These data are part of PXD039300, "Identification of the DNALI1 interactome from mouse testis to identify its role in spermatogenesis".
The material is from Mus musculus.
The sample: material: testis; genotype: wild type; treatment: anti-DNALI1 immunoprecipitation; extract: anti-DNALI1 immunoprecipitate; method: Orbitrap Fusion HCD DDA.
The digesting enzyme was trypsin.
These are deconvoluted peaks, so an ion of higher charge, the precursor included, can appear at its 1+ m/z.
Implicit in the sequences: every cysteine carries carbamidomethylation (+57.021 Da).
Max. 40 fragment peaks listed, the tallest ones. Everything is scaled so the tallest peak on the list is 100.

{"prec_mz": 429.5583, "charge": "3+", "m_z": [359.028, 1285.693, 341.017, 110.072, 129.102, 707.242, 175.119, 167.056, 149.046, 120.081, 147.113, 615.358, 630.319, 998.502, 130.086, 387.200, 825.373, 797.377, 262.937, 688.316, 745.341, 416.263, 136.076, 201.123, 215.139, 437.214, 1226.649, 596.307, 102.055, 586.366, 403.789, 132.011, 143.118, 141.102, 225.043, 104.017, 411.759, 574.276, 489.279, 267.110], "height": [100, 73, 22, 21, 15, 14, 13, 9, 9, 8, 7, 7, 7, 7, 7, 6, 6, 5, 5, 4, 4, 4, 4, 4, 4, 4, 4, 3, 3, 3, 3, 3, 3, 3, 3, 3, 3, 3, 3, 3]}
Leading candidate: HEGLHNHLTTK (prob. 0.90)
Modifications: none
Chemical formula: C55H87N19O17
Theoretical neutral mass: 1285.6527 Da
Mass error: +0.3 ppm
Intensity explained: 19%
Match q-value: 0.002
Cleavage: one end was not made by the enzyme
Stretches of unproven order: H1-E2, G3-L4, L8-T10
What each peak is: y1 at 147.113; b2 at 267.110; b4 at 437.214; b5 at 574.276; b6 at 688.316; b7 at 825.373; y1-H2O at 129.102; y1-NH3 at 130.086; a7 at 797.377; E immonium at 102.055; H immonium at 110.072